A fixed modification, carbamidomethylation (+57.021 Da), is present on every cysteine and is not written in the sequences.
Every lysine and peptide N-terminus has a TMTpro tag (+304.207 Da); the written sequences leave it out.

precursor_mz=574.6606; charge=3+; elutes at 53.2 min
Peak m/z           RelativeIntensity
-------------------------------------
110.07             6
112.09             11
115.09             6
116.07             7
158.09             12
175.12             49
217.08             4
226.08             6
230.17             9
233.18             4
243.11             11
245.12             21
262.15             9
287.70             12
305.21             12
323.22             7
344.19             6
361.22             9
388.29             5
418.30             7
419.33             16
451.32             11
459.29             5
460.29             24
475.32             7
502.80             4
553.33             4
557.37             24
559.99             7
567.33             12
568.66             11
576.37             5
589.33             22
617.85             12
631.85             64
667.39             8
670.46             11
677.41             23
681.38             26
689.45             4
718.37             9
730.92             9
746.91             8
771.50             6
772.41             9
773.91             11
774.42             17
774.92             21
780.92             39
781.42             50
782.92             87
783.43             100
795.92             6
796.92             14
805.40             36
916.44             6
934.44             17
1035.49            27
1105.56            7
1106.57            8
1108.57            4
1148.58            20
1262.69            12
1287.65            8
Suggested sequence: LRITESEEVVSR (0.99)
Calculated monoisotopic mass: 1720.9644 Da
Backbone bonds with an ion: 11 of 11
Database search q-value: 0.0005
Protein's organism: Homo sapiens
What each peak is: 175.12 = y1; 262.15 = y2; 361.22 = y3; 460.29 = y4; 589.33 = y5; 718.37 = y6; 805.40 = y7; 934.44 = y8; 1035.49 = y9; 1148.58 = y10; 418.30 = b1; 287.70 = b2 2+; 459.29 = b5 2+; 502.80 = b6 2+; 567.33 = b7 2+; 1262.69 = b8; 631.85 = b8 2+; 681.38 = b9 2+; 730.92 = b10 2+; 158.09 = y1-NH3; 245.12 = y2-NH3; 344.19 = y3-NH3; 916.44 = y8-H2O; 1287.65 = y11-NH3; 557.37 = b2-NH3; 670.46 = b3-NH3; 771.50 = b4-NH3; 568.66 = precursor-H2O 3+; 217.08 = ES internal; 112.09 = imm R-NH3; 305.21 = intact tag

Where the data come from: Taxon: Homo sapiens. The peptides come from proteins digested with trypsin. Mass spectrometer Orbitrap Exploris 480, fragmentation HCD.